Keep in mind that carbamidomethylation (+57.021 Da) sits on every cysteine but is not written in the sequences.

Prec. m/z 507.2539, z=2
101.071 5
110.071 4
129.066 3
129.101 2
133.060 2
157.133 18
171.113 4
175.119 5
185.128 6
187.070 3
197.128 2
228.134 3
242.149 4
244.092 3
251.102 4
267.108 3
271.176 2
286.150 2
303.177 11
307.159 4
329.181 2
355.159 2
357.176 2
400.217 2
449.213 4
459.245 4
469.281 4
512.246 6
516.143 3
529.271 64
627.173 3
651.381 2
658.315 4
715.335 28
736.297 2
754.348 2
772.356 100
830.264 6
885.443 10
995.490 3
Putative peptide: GALGGEPEQR
Conf.: almost certain, 99%
Modified residues: none | Elemental formula: C41H68N14O16 | Theoretical neutral mass: 1012.4938 Da | Error: -0.5 ppm | Backbone bonds with an ion: 7 of 9 | Neutral mass: 1012.493 Da | Residues whose order the peaks leave open: G1-A2, P7-E8
Annotated peaks: y7 772.36 | y4 529.27 | y6 715.34 | AL-CO internal 157.13 | y2 303.18 | y8 885.44 | AL internal 185.13 | y4-NH3 512.25 | a2 101.07 | y1 175.12 | y5 658.32 | LG internal 171.11 | b3 242.15 | LGG internal 228.13 | b2 129.07 | GE internal 187.07 | GGE internal 244.09 | LGGE internal 357.18 | y2-NH3 286.15 | y7-H2O 754.35 | PEQ internal 355.16

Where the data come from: Enzyme: trypsin. The mass spectrometer used for acquisition was Orbitrap Fusion Lumos.